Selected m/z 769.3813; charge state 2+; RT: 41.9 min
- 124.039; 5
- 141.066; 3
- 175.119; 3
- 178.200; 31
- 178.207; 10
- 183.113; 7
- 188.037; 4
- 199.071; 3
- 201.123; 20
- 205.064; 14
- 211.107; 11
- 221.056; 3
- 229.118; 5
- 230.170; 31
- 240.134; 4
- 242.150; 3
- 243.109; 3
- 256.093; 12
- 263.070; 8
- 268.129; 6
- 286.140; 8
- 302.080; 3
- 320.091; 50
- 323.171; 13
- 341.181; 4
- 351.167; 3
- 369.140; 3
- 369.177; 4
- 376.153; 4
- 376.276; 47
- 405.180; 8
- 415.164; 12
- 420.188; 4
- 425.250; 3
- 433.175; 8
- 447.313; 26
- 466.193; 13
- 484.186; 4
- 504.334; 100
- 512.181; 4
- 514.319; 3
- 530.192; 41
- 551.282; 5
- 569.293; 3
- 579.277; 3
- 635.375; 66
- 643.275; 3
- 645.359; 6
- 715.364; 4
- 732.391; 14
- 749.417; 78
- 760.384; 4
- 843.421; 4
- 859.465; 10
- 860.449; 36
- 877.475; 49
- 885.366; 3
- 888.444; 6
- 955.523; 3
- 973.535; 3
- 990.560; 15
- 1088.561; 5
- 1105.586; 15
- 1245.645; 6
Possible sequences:
* EVGM[Oxidation]DLQNMGAK[TMT6plex] [very high]
Mods: oxidation on M4 and a TMT 6/10/11-plex tag on K12
Chemical formula: C60[13C]4H109N16[15N]O22S2
Error: +0.1 ppm
Bond coverage: 10 of 11
Residues whose order the peaks leave open: E1-V2
Interpreted peaks: y1 at 376.28, y2 at 447.31, y3 at 504.33, y4 at 635.38, y5 at 749.42, y6 at 877.48, y7 at 990.56, y8 at 1105.59, b2 at 229.12, b3 at 286.14, b4 at 433.18, y5-17 at 732.39, y6-17 at 860.45, y7-17 at 973.54, y8-17 at 1088.56, y10-64 at 1245.65, b2-18 at 211.11, b3-18 at 268.13, b4-64 at 369.18, b4-18 at 415.16, b5-18 at 530.19, b6-18 at 643.28, a2 at 201.12, a4 at 405.18, GM[Oxidation] internal at 205.06, LQ internal at 242.15, QN internal at 243.11, M[Oxidation]D internal at 263.07, GM[Oxidation]D internal at 320.09, M[Oxidation]DL internal at 376.15, whole tag at 230.17

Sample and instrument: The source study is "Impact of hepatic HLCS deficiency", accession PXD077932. organism=Mus musculus. Sample details: run type: fraction series; material: liver; genotype: Hlcs floxed; time: 24 h fasted; tmt mix: eGFP-injected control and iCre-injected Hlcs liver knockout; fraction: 11. The peptides result from digestion with trypsin. The peptide ions were fragmented by HCD; the mass spectrometer was Orbitrap Fusion Lumos.